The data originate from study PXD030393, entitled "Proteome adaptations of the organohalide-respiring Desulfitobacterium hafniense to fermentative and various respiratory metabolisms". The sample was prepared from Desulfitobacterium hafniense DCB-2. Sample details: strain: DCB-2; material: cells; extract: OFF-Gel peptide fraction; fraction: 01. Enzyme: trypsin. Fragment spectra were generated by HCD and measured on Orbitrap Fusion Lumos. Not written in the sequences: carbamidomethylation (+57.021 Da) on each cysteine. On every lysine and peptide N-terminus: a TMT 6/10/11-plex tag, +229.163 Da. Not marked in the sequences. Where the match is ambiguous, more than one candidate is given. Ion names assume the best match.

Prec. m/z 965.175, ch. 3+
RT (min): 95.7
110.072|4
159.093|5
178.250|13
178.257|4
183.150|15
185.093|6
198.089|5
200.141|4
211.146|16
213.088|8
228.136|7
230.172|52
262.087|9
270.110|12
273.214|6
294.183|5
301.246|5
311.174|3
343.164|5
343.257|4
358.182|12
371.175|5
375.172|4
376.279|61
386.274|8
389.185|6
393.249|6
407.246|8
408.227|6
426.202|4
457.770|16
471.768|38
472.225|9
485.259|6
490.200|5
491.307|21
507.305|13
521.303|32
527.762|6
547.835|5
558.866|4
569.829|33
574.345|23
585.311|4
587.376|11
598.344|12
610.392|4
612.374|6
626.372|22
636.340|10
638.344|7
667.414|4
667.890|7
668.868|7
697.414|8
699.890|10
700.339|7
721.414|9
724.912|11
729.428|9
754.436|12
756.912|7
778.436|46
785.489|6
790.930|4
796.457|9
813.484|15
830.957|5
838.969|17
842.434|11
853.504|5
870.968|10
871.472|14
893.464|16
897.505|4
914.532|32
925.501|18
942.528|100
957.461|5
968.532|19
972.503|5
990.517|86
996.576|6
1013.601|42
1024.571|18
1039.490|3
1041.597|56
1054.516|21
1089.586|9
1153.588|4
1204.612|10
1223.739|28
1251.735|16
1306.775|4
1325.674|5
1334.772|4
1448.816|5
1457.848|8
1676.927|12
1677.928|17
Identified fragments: {"376.279": "y1 +K", "491.307": "y2 +D", "638.344": "y3 +M[+15.9949]", "842.434": "y5 +GF", "957.461": "y6 +D", "1054.516": "y7 +P", "527.762": "y7++", "1153.588": "y8 +V", "386.274": "b1 +R", "813.484": "b5", "407.246": "b5++", "942.528": "b6 +E", "471.768": "b6++", "1041.597": "b7 +V", "521.303": "b7++", "569.829": "b8++ +P", "1251.735": "b9 +L", "626.372": "b9++", "699.890": "b10++ +M[+15.9949]", "756.912": "b11++ +N", "870.968": "b13++ +LD", "574.345": "y3-CH4SO", "721.414": "y4-CH4SO", "778.436": "y5-CH4SO", "893.464": "y6-CH4SO", "990.517": "y7-CH4SO", "1089.586": "y8-CH4SO", "1204.612": "y9-CH4SO", "610.392": "b3-NH3", "667.414": "b4-NH3", "796.457": "b5-NH3", "925.501": "b6-NH3", "1024.571": "b7-NH3", "1334.772": "b10-CH4SO", "1448.816": "b11-CH4SO", "1676.927": "b13-CH4SO", "785.489": "a5", "914.532": "a6", "1013.601": "a7", "1223.739": "a9", "270.110": "PDG internal", "343.164": "NLD internal", "358.182": "PLM[+15.9949] internal", "375.172": "LM[+15.9949]N internal", "472.225": "PLM[+15.9949]N internal", "490.200": "M[+15.9949]NLD internal", "585.311": "PLM[+15.9949]NL internal", "700.339": "PLM[+15.9949]NLD internal", "230.172": "tag ion", "871.472": "b13++ M+1", "1677.928": "b13-CH4SO M+1"}
Likeliest peptide: RIQGEEVPLM[+15.9949]NLDVPDGFM[+15.9949]DK [0.99]
Mods: oxidation on M10 and oxidation on M19; Molecular formula: C120[13C]8H207N29[15N]2O40S2; Calculated mass: 2892.4767 Da; Intensity explained: 73%; Cleavages seen: 15 of 20; Source protein: Septum site-determining protein MinD (Dhaf_4346, B8FUT1); Protein positions: 236-256; Taxon: Desulfitobacterium hafniense; Order not shown by the fragments: I2-E5, L12-D13, G17-F18